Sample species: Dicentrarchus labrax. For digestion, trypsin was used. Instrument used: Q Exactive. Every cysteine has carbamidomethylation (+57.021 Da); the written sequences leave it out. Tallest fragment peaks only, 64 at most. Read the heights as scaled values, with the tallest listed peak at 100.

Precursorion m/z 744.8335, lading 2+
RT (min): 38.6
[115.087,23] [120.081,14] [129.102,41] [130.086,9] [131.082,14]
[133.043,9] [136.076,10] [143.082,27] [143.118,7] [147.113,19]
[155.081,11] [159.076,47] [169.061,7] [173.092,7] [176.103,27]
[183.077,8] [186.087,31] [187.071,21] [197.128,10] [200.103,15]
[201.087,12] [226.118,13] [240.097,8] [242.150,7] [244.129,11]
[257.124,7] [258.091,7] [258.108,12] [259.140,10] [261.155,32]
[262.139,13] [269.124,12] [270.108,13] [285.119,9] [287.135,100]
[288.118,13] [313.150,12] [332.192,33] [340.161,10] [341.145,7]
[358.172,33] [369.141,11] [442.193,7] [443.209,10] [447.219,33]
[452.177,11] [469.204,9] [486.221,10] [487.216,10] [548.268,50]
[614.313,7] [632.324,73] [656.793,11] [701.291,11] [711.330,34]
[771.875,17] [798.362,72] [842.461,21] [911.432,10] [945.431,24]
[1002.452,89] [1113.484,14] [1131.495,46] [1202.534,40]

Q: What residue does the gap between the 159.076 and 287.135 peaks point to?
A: They sit 128.059 apart, and that matches glutamine (Q) (residue mass 128.059).

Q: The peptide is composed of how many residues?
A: The peptide is 14 residues long.

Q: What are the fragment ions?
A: 287.135 [b_3], 1002.452 [y_9], 798.362 [y_7], 548.268 [y_5], 159.076 [b_2], 1131.495 [y_10], 129.102 [y_1-18], 1202.534 [y_11], 711.330 [y_6], 332.192 [y_3], 447.219 [y_4], 358.172 [b_4], 261.155 [y_2], 186.087 [int. GQ], 945.431 [y_8], 187.071 [int. EG], 147.113 [y_1], 200.103 [int. QA], 120.081 [immonium F], 1113.484 [y_10-18], 131.082 [a_2], 270.108 [b_3-17], 288.118 [int. TDA], 269.124 [b_3-18], 201.087 [int. AE], 258.108 [int. AEG], 244.129 [y_2-17], 656.793 [y_12-18(2+)], 340.161 [b_4-18], 136.076 [immonium Y], 259.140 [a_3], 487.216 [b_5], 469.204 [b_5-18], 130.086 [y_1-17], 183.077 [int. AE-18], 240.097 [int. AEG-18], 169.061 [int. EG-18], 173.092 [int. AE-28], 341.145 [b_4-17], 257.124 [int. GQA]

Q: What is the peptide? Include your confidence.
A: TGQAEGFSYTDANK
Posterior probability: 99%

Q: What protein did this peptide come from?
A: Cytochrome c domain-containing protein (LOC127365196, A0A8P4K8L3), residues 43 to 56.